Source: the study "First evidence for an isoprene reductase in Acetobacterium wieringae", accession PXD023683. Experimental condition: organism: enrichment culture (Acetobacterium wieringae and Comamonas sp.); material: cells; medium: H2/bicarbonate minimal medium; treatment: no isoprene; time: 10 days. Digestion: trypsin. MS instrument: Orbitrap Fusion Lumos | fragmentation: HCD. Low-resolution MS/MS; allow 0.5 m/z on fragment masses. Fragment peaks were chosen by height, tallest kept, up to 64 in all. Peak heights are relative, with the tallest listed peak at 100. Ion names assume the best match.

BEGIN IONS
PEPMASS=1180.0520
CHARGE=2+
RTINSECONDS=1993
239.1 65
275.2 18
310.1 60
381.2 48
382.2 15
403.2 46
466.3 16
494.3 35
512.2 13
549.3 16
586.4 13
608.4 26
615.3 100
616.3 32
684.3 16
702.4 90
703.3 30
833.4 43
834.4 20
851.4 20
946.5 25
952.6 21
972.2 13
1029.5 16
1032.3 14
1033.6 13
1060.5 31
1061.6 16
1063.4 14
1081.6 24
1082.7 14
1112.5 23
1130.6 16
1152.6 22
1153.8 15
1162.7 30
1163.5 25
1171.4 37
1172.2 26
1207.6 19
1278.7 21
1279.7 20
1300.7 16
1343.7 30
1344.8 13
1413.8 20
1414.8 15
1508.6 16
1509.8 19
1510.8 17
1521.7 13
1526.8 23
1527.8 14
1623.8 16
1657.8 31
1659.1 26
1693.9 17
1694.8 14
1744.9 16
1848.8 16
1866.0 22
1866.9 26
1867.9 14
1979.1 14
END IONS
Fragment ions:
y7: 615.3
y8: 702.4
b2: 239.1
b3: 310.1
b4: 381.2
y5: 403.2
y9: 833.4
p-H2O²⁺: 1171.4
b5: 494.3
y7+i: 616.3
y11: 1060.5
b15: 1657.8
y8+i: 703.3
b6: 608.4
y18+i: 1866.9
y10: 946.5
b10: 1081.6
b14: 1526.8
y18: 1866.0
b11: 1152.6
y13: 1278.7
b9: 952.6
y13+i: 1279.7
b8: 851.4
b13: 1413.8
b14-NH3: 1509.8
y12: 1207.6
y3: 275.2
b14-NH3+i: 1510.8
y11+i: 1061.6
y16: 1623.8
y18-NH3: 1848.8
b16: 1744.9
y8-H2O: 684.3
y15: 1508.6
a5: 466.3
b4+i: 382.2
b11+i: 1153.8
b13+i: 1414.8
b10+i: 1082.7
y19: 1979.1
b14+i: 1527.8
Suggested sequence: THAALNQDTEAFNLMSPDGAAGK (99%)
Elemental formula: C99H155N29O36S | Share of listed intensity explained: 75% | Bond coverage: 17 of 22 | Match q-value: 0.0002 | Order taken from the database: T1-H2, P17-D18, G19-A20, A21-K23